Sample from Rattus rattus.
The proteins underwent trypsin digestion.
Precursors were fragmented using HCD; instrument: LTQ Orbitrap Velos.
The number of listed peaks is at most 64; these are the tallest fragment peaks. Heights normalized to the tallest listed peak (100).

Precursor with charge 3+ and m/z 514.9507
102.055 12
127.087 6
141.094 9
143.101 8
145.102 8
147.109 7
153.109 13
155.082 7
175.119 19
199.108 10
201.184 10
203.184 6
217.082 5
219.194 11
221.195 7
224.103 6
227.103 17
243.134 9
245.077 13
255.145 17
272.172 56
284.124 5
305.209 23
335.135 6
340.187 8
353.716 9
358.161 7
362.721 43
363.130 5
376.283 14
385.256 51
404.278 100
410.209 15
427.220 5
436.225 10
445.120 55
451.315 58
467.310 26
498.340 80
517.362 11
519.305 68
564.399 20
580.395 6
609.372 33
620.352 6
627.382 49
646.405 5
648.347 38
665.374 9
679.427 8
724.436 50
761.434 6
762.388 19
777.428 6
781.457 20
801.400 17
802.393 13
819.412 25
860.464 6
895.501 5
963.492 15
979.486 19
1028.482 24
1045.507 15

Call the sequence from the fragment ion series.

The precursor has m/z 514.9507 and charge 3+, which gives a neutral mass of 1541.830 Da.

y ladder as read from the C-terminus, with water plus a proton (19.018) as the base:
y1 175.119: +156.101 = R
y2 272.172: +97.053 = P
y3 385.256: +113.084 = L/I
y4 498.340: +113.084 = L/I
y5 627.382: +129.042 = E
y6 724.436: +97.054 = P
y7 781.457: +57.021 = G
y8 895.501: +114.044 = N
Subtracting the last y ion from MH+: 647.34 = a gap of unknown composition

b ions: N-terminus first, starting mass one proton (1.007):
b1 404.278: +403.271 = V with the terminal +304.21
b2 519.305: +115.027 = D
b3 648.347: +129.042 = E
b4 762.388: +114.041 = N
b5 819.412: +57.024 = G
b7 1045.507: +226.095 = a gap (could be E + P, in either order)

(itraq8)-VDENGPELLPR, calculated mass 1541.836 Da, is the peptide that was matched. The steps do not tell L from I, so the letters chosen there are not shown by the ladders.

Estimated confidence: 99%
Matched peaks:
| m/z | ion |
|---|---|
| 404.278 | b1 |
| 498.340 | y4 |
| 519.305 | b2 |
| 272.172 | y2 |
| 385.256 | y3 |
| 724.436 | y6 |
| 627.382 | y5 |
| 362.721 | y6²⁺ |
| 648.347 | b3 |
| 609.372 | y5-H2O |
| 819.412 | b5 |
| 1028.482 | b7-NH3 |
| 305.209 | cleaved tag |
| 781.457 | y7 |
| 762.388 | b4 |
| 175.119 | y1 |
| 801.400 | b5-H2O |
| 227.103 | internal PE |
| 255.145 | y2-NH3 |
| 1045.507 | b7 |
| 376.283 | a1 |
| 245.077 | internal DE |
| 802.393 | b5-NH3 |
| 102.055 | imm. E |
| 199.108 | internal PE-CO |
| 243.134 | internal EL |
| 353.716 | y6-H2O²⁺ |
| 340.187 | internal PEL |
| 155.082 | internal GP |
| 620.352 | a3 |
| 127.087 | internal GP-CO |
| 284.124 | internal GPE |
| 217.082 | internal DE-CO |
| 895.501 | y8 |